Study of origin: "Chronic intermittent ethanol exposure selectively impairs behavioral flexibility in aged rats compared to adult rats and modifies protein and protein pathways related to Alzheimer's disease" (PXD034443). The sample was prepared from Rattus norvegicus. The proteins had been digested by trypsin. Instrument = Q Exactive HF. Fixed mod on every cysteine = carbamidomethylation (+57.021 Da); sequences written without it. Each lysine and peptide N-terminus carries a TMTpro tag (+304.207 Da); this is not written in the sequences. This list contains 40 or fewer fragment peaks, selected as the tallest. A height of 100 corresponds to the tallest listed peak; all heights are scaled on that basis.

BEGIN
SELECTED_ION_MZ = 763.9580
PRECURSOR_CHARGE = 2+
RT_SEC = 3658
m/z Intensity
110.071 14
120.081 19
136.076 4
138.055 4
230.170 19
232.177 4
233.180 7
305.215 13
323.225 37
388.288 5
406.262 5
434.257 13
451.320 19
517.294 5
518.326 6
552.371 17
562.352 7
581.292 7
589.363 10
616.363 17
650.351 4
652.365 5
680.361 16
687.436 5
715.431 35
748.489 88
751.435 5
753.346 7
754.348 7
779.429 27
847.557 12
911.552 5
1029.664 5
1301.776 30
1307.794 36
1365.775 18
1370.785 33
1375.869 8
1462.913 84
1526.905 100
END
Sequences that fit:
1) EM[Oxidation]VVPVTK (very high, 99%)
Mods: oxidation on M2; Molecular formula: C56[13C]14H121N11[15N]4O19S; Precursor mass error: -1.3 ppm; Precursor neutral mass: 1525.901 Da
Interpreted peaks: 305.215 [tag ion]; 406.262 [a1]; 434.257 [b1]; 451.320 [y1]; 517.294 [b2-64]; 552.371 [y2]; 581.292 [b2]; 616.363 [b3-64]; 652.365 [a3]; 680.361 [b3]; 715.431 [b4-64]; 748.489 [y4]; 751.435 [a4]; 779.429 [b4]; 847.557 [y5]; 911.552 [b6-64]; 1029.664 [y7-64]; 1526.905 [precursor]